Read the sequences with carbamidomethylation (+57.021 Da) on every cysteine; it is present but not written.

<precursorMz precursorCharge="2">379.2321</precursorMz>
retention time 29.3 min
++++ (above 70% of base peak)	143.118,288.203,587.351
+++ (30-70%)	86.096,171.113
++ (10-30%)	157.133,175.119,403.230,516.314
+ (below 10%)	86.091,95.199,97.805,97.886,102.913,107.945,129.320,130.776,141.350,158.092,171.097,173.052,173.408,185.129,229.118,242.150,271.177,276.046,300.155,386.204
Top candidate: GLALDLR 99%
Modified residues: none
Calculated mass: 756.4494 Da
Precursor error: +0.3 ppm
Cleavages seen: 5 of 6
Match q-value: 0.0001
Species: Ferrimicrobium acidiphilum
Measured neutral mass: 756.450 Da
Fragment annotation:
  86.096 imm(L/I)
  143.118 a2+
  157.133 LA-CO internal
  158.092 y1-NH3+
  171.113 b2+
  175.119 y1+
  185.129 LA internal
  229.118 LD internal
  242.150 b3+
  271.177 y2-NH3+
  288.203 y2+
  300.155 ALD internal
  386.204 y3-NH3+
  403.230 y3+
  516.314 y4+
  587.351 y5+

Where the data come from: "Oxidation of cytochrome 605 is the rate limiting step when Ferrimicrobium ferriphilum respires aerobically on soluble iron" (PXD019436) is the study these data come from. Organism(s): Ferrimicrobium acidiphilum DSM 19497. The sample: strain: DSM 19497; material: cells. The protein sample was treated with trypsin for digestion. Fragmentation by HCD; spectra measured on Orbitrap Fusion.